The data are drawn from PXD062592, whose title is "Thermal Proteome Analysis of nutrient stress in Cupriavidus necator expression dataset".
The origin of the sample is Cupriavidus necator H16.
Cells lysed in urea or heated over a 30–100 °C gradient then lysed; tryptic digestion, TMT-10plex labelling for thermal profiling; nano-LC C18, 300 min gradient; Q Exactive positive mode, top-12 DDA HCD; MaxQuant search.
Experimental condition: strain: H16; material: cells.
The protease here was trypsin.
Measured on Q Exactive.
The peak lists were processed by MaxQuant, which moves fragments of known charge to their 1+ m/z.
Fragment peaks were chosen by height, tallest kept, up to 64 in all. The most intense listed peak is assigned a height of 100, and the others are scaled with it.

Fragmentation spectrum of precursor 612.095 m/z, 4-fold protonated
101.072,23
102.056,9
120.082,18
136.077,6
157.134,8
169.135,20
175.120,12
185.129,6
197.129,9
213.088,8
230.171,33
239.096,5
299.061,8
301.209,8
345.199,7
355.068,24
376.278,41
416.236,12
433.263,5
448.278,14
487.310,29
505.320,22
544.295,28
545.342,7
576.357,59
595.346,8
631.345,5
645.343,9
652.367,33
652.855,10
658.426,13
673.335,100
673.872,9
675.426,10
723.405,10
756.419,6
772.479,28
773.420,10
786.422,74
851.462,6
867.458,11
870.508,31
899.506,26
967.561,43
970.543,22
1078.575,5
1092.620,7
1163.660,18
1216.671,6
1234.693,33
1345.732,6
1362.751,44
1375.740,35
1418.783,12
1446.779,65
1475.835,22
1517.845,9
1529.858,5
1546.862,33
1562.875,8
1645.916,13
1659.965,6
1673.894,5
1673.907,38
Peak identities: -
Peptide call: no peptide assigned
Observed mass: 2444.351 Da